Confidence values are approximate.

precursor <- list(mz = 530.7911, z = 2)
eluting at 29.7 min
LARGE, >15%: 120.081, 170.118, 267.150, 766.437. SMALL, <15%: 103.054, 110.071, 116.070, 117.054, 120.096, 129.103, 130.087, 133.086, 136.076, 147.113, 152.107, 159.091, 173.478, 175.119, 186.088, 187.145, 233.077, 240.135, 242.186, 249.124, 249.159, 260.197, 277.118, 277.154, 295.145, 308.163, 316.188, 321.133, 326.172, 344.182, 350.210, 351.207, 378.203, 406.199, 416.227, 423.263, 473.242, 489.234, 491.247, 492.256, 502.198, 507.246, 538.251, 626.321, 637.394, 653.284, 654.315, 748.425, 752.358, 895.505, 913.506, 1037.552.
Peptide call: FFEK(+86.04)YLK
Est. probability: 90%
Not ruled out: none
Backbone bonds with an ion: 6 of 6; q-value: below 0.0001; Protein match: RNA transcription, translation and transport factor protein (RTRAF, Q9CQE8); Residues: 59-65; Species: Mus musculus; Precursor neutral mass: 1059.568 Da; Order not fixed by the main ion series: none
Identified fragments: immonium F = 120.08, y1-H2O = 129.10, y1-NH3 = 130.09, immonium Y = 136.08, y1 = 147.11, y2-H2O = 242.19, internal FE-CO = 249.12, internal YL-CO = 249.16, y2 = 260.20, a2 = 267.15, internal FE = 277.12, internal YL = 277.15, b2 = 295.15, internal EK(+86.04)-CO = 316.19, internal EK(+86.04)-H2O = 326.17, internal EK(+86.04) = 344.18, internal K(+86.04)Y-CO = 350.21, internal K(+86.04)Y = 378.20, y3 = 423.26, internal EK(+86.04)Y-H2O = 489.23, internal EK(+86.04)Y = 507.25, y4 = 637.39, internal FEK(+86.04)Y = 654.32, y5-H2O = 748.43, y5 = 766.44, y6 = 913.51

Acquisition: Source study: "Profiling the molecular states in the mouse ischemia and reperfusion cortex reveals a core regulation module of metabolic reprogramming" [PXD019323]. Sampled organism(s): Mus musculus. The digesting enzyme was trypsin. These are HCD spectra acquired on Q Exactive Plus.